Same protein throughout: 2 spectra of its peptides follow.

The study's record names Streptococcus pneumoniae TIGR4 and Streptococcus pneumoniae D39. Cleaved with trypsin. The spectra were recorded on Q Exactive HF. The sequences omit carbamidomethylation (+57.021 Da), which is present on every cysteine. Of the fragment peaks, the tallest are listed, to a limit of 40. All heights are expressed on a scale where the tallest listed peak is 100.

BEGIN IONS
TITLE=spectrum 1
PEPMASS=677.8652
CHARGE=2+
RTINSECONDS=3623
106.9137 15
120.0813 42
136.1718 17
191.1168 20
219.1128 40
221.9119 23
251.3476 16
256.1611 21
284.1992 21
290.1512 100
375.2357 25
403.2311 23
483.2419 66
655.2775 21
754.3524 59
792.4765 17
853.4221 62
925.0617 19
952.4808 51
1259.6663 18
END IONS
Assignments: imm. F (120.0813), a2 (191.1168), b2 (219.1128), b3 (290.1512), a4 (375.2357), b4 (403.2311), y4 (483.2419), y6 (655.2775), y7 (754.3524), y8 (853.4221), y9 (952.4808)
Putative peptide: FAALVVVGDHNGR
Conf.: 0.99

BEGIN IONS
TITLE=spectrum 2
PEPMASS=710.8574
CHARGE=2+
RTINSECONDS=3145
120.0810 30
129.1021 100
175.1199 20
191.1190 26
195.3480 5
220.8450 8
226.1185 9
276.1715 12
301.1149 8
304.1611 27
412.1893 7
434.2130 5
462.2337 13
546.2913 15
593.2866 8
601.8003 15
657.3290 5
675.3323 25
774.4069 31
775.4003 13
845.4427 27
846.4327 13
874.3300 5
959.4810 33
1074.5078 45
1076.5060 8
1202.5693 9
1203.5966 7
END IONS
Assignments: imm. F (120.0810), y1 (175.1199), a2 (191.1190), int. FK (276.1715), int. DNA (301.1149), y2 (304.1611), b4 (462.2337), y4 (546.2913), y10-NH3(2+) (593.2866), y10(2+) (601.8003), y5-H2O (657.3290), y5 (675.3323), y6 (774.4069), y7 (845.4427), y8 (959.4810), y9 (1074.5078)
Putative peptide: AFKDNAVELEER
Conf.: 0.99

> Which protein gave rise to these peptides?
Small ribosomal subunit protein uS5 (rpsE, Q04ML9, Streptococcus pneumoniae).

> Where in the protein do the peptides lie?
AFKDNAVELEER (2-13), FAALVVVGDHNGR (32-44).

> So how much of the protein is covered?
Covered: 25 of 164 residues = 15%.